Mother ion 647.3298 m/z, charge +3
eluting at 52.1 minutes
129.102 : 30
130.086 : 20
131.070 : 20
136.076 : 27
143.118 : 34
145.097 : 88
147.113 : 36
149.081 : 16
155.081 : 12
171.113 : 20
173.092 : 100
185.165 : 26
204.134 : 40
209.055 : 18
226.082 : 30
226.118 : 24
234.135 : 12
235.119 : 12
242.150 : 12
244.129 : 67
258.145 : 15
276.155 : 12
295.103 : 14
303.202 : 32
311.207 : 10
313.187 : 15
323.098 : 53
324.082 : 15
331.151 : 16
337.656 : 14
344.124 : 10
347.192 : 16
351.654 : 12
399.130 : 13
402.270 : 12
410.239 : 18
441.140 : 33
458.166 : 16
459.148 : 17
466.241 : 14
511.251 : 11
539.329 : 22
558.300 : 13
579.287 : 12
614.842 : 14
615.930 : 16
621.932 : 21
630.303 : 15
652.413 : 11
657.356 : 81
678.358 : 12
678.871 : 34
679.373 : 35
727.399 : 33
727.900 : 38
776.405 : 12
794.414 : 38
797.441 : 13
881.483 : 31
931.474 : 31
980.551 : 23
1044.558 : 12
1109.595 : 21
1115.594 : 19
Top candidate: TAAVESSGQEVNDIHVVGK
Match probability: 99%
Modifications: none
Elemental formula: C81H134N24O31
Explained intensity: 37%
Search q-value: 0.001
Organism: Marchantia polymorpha
Observed mass: 1938.968 Da
Fragment ions:
y1-H2O	129.102
y1-NH3	130.086
a2	145.097
y1	147.113
b2-H2O	155.081
b2	173.092
y2	204.134
b3-H2O	226.118
internal AAV	242.150
b3	244.129
y3	303.202
y4	402.270
y5	539.329
y6	652.413
y8	881.483
y9	980.551
y10	1109.595

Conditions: Sample organism: Marchantia polymorpha. Proteins were digested with trypsin. MS instrument: Orbitrap Exploris 480 | fragmentation: HCD.